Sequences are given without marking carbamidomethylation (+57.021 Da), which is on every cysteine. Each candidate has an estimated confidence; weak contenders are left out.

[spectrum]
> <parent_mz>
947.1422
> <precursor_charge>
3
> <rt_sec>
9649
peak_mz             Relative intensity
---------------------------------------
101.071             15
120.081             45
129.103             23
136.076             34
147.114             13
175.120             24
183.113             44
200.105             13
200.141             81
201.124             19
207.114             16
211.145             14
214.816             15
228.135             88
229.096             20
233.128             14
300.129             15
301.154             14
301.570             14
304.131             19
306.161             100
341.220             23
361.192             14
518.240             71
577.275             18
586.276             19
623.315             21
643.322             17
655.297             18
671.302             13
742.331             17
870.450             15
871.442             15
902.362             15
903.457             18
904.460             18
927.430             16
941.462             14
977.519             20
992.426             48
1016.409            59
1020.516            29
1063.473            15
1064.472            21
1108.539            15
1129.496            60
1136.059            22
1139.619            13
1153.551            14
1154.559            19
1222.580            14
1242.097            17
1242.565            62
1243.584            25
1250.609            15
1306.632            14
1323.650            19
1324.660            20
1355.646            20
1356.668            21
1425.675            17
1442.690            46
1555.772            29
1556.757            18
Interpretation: QVINNACATQAILSILLNCSHPDMR
Estimated confidence: 0.99
Molecular formula: C118H199N37O38S3; Error: +3.8 ppm; Matched intensity: 64%; Protein match: Ubiquitin carboxyl-terminal hydrolase (DPMN_151947, A0A9D4J7G5); Location: 81-105; Observed mass: 2838.405 Da; Order not fixed by the main ion series: A6-C7, A8-Q10, A11-I12, P22-D23
Ions assigned: {"175.120": "y1 +R", "306.161": "y2 +M", "518.240": "y4 +PD", "655.297": "y5 +H", "742.331": "y6 +S", "902.362": "y7 +C", "1016.409": "y8 +N", "1129.496": "y9 +L", "1242.565": "y10 +L", "1355.646": "y11 +I", "1442.690": "y12 +S", "1555.772": "y13 +L", "870.450": "y15²⁺ +AI", "1020.516": "y18²⁺ +ATQ", "1136.059": "y20²⁺ +AC", "1306.632": "y23²⁺ +INN", "904.460": "y24³⁺ +V", "228.135": "b2 +QV", "341.220": "b3 +I", "1425.675": "y12-NH3", "623.315": "b6-NH3", "1153.551": "b11-H2O", "1324.660": "b24-NH3²⁺", "101.071": "a1", "200.141": "a2", "941.462": "parent-NH3³⁺", "183.113": "internal LS-H2O", "200.105": "internal QA", "201.124": "internal LS", "229.096": "internal NN", "300.129": "internal NNA", "301.154": "internal ATQ", "1154.559": "b11-H2O+i"}

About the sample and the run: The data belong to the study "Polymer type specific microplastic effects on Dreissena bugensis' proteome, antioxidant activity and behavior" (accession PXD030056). The specimen is from Dreissena rostriformis bugensis. Sample details: material: digestive gland. Enzyme used for proteolysis: trypsin. Instrument = Q Exactive HF-X.